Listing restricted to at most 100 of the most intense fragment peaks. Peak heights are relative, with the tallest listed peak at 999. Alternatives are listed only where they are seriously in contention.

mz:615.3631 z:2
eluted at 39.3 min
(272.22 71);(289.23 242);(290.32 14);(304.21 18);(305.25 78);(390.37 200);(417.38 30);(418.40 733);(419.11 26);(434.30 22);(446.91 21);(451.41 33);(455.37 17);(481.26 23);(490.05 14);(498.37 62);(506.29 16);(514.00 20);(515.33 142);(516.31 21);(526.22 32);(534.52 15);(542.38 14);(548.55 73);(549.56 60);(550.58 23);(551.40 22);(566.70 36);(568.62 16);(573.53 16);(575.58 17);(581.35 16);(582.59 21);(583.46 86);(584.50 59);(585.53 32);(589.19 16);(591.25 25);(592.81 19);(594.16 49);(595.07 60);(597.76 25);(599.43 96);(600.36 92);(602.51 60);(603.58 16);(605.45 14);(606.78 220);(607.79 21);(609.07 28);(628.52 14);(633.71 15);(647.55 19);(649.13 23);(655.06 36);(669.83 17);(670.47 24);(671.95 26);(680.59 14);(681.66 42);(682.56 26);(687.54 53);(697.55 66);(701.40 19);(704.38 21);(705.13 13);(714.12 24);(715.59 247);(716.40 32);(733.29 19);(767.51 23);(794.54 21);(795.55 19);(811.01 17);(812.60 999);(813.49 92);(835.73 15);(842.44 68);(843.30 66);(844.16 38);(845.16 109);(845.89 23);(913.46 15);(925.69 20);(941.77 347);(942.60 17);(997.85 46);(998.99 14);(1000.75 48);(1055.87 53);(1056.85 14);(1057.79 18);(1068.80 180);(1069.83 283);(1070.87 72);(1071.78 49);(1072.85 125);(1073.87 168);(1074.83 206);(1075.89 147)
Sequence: (tmtpro)-LPSIPENR (secure, 99%)
Molecular formula: C48[13C]7H93N13[15N]2O16
Theoretical neutral mass: 1228.7100 Da
Error: +1.3 ppm
Intensity explained: 47%
Backbone bonds with an ion: 3 of 7
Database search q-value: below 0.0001
Fragment ions: 272.22 (y2-NH3), 289.23 (y2), 390.37 (a1), 418.40 (y3 or b1), 515.33 (y4 or b2), 602.51 (b3), 603.58 (b3 isotope), 606.78 (prec-H2O++), 715.59 (b4 or y6), 812.60 (y7 or b5), 941.77 (b6), 942.60 (b6 isotope), 1055.87 (b7), 1056.85 (b7 isotope)

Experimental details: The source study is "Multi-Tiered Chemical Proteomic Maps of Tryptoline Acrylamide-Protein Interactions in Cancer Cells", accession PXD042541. Organism: Homo sapiens. Recorded for this sample: strain: Ramos; material: cells. Protein digestion was performed with trypsin. The spectra were recorded with CID fragmentation. Fragment m/z values are accurate only to about 0.5.